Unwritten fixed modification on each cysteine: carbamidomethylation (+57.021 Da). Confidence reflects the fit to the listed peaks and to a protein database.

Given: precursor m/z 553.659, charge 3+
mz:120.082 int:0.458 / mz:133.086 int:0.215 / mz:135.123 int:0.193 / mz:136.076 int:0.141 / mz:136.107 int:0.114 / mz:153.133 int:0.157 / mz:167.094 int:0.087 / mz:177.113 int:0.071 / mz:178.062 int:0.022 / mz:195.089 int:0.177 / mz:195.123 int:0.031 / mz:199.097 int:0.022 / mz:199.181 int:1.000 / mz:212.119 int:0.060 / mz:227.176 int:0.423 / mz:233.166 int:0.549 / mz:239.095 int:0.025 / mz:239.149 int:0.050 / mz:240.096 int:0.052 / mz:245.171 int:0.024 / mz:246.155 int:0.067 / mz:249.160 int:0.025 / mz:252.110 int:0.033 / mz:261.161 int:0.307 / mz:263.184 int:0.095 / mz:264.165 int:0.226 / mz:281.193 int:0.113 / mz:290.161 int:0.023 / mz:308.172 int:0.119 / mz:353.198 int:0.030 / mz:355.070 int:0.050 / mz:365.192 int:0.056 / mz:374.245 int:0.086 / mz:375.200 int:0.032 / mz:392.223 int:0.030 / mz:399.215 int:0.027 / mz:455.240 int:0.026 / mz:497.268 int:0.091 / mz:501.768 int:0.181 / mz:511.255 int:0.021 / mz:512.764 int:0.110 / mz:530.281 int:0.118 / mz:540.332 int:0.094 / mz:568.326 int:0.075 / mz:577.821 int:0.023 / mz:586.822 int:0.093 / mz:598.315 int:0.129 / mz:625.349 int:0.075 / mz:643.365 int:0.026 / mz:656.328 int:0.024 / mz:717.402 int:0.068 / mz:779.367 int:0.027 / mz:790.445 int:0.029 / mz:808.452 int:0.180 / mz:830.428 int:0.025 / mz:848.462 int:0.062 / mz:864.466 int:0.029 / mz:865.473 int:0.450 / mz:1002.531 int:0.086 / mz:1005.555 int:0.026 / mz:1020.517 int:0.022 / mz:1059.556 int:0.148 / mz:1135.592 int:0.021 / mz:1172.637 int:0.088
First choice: LLFILGHGPLTSEQK[+6.0201]
Certainty: 99%
Elemental formula: C71[13C]6H125N19O21 | Explained intensity: 78% | Backbone bonds with an ion: 11 of 14 | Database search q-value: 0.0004 | Protein: Odorant-binding protein 1a (Obp1a, Q9D3H2) | Protein's organism: Mus musculus | Observed mass: 1657.955 Da | Stretches of unproven order: P9-L10, S12-E13
Assigned peaks: 153.13 y1, 281.19 y2, 497.27 y4, 598.32 y5, 808.45 y7, 865.47 y8, 1002.53 y9, 501.77 y9²⁺, 1059.56 y10, 530.28 y10²⁺, 1172.64 y11, 586.82 y11²⁺, 643.37 y12²⁺, 227.18 b2, 374.25 b3, 135.12 y1-H2O, 136.11 y1-NH3, 263.18 y2-H2O, 264.17 y2-NH3, 392.22 y3-H2O, 790.45 y7-H2O, 577.82 y11-H2O²⁺, 199.18 a2, 167.09 int(GH-CO), 195.09 int(GH), 233.17 int(LF-CO), 252.11 int(GHG), 261.16 int(LF), 308.17 int(LGH), 365.19 int(LGHG), 656.33 int(PLTSEQ), 120.08 imm F

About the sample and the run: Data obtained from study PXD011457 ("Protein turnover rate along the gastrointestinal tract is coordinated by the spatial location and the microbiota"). Source organism: Mus musculus. Cleaved with trypsin. The spectra were recorded with HCD fragmentation.